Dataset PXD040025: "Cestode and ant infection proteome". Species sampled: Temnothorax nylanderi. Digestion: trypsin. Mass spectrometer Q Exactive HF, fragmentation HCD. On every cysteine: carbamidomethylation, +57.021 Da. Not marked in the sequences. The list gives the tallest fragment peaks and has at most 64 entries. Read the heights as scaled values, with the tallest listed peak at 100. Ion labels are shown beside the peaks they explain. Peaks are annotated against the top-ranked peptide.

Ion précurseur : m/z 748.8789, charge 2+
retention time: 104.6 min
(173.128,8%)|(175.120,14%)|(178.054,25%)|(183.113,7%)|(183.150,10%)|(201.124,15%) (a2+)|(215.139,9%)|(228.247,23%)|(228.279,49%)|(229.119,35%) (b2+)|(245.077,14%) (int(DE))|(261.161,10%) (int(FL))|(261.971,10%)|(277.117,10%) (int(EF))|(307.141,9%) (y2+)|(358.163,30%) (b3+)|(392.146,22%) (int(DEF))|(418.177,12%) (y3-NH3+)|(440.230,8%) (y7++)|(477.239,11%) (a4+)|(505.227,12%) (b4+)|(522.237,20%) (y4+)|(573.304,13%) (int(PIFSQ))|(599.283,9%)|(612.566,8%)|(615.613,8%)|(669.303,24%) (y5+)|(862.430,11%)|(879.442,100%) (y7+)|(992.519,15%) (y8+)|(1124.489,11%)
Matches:
  LDEFLPIFSQCK, confident, 99%
Calculated mass: 1495.7381 Da | Error: +3.4 ppm | Bonds covered: 7 of 11 | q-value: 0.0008